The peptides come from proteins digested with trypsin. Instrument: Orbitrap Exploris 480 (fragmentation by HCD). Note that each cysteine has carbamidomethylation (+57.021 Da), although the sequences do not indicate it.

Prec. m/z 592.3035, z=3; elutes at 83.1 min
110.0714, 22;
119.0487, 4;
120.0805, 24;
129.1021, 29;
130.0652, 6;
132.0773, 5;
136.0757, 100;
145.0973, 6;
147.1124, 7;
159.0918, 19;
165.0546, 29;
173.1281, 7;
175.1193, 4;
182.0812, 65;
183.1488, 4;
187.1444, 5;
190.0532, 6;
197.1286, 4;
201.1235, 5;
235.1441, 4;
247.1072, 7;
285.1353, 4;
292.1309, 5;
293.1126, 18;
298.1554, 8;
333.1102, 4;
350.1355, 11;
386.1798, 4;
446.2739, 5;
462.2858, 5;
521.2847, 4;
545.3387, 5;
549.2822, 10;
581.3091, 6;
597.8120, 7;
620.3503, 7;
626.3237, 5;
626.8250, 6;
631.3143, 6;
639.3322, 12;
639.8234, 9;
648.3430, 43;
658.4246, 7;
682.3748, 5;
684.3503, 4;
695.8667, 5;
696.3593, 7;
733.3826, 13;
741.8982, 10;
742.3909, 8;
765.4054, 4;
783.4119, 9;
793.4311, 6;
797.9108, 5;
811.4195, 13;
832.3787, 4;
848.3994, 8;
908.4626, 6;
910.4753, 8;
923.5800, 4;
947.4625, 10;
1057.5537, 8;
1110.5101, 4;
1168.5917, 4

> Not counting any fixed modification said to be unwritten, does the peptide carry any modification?
Negative.

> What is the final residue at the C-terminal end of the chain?
Y = tyrosine.

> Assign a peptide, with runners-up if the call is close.
1) KWSFVYVFHTLGQY (99%)

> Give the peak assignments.
imm Y 136.0757, y1 182.0812, b5 648.3430, imm F 120.0805, imm H 110.0714, imm W 159.0918, y2-NH3 293.1126, b12^2+ 733.3826, b6 811.4195, b10-H2O^2+ 639.3322, y3-NH3 350.1355, b4 549.2822, y8-NH3 947.4625, b10-NH3^2+ 639.8234, y7-NH3 848.3994, b8 1057.5537, b2-NH3 298.1554, b7 910.4753, b9^2+ 597.8120, b11-NH3^2+ 696.3593, b5-NH3 631.3143, y2-H2O 292.1309, b11-H2O^2+ 695.8667, y9-NH3 1110.5101, int FH 285.1353, a4 521.2847, int FHT 386.1798

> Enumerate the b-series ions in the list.
b4, b5, b6, b7, b8, b9 and b12.

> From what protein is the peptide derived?
Transmembrane glycoprotein NMB (Gpnmb, Q99P91), residues 170 to 183.